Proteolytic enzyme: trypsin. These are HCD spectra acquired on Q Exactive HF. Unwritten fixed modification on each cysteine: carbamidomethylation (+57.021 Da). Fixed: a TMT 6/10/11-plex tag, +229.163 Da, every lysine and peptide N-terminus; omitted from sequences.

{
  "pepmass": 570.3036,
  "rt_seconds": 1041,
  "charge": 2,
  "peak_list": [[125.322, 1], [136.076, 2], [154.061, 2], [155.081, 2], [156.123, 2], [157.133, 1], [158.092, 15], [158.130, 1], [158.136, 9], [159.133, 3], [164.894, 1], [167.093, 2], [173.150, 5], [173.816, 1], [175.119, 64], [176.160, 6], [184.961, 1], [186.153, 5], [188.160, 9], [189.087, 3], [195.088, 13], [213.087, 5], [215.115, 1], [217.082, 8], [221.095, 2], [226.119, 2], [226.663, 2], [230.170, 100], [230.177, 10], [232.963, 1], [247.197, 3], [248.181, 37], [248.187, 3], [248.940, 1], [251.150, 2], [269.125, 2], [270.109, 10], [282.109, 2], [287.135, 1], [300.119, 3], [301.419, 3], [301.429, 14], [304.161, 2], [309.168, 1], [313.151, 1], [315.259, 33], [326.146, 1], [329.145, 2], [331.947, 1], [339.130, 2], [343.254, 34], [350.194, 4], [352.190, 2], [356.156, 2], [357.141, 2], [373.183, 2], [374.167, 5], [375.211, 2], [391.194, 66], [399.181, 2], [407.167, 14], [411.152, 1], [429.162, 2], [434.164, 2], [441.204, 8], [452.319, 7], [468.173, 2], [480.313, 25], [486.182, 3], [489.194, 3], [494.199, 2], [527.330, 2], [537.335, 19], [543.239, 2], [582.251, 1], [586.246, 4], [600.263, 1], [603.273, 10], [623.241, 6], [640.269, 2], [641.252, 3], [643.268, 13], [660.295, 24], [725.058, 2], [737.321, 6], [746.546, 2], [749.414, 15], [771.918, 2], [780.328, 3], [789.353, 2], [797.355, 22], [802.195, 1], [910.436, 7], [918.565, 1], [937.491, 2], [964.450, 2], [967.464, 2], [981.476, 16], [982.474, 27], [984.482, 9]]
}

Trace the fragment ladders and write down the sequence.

Given a precursor m/z of 570.3036 and a charge of 2+, the neutral mass equals 1138.593 Da.

y ladder from the C-terminus, baseline water + proton = 19.018:
y1 175.119: +156.101 = R
y2 304.161: +129.042 = E
y3 391.194: +87.033 = S
y5 603.273: +212.079 = a gap consistent with D + P
y6 660.295: +57.022 = G
y7 797.355: +137.060 = H
From the final y ion to the full peptide (MH+): 342.24 = L/I with the terminal +229.16

b ions, from the N-terminus, starting at a proton (1.007):
b1 343.254: +342.247 = L/I with the terminal +229.16
b2 480.313: +137.059 = H
b3 537.335: +57.022 = G
b5 749.414: +212.079 = a gap consistent with D + P
Spacing between the final b ion and MH+ minus water: 372.18 = a gap consistent with W + W

So far the sequence reads LHG[212.079 Da]SER, with masses in place of the unread parts. Mass does not tell L from I, so L stands for either.

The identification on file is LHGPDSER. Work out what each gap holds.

212.079 = PD (calculated 212.080)
Its calculated mass is 1138.593 Da, and the precursor gives 1138.593.

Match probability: 0.99
Identified fragments:
175.119 y1+
304.161 y2+
391.194 y3+
603.273 y5+
660.295 y6+
797.355 y7+
399.181 y7++
343.254 b1+
480.313 b2+
537.335 b3+
749.414 b5+
375.211 b5++
158.092 y1-NH3+
287.135 y2-NH3+
373.183 y3-H2O+
374.167 y3-NH3+
489.194 y4-NH3+
586.246 y5-NH3+
643.268 y6-NH3+
780.328 y7-NH3+
315.259 a1+
452.319 a2+
155.081 int. GP
167.093 int. HG-CO
189.087 int. SE-CO
195.088 int. HG
213.087 int. PD
217.082 int. SE
270.109 int. GPD
282.109 int. PDS-H2O
300.119 int. PDS
357.141 int. GPDS
407.167 int. HGPD
429.162 int. PDSE
230.170 cleaved tag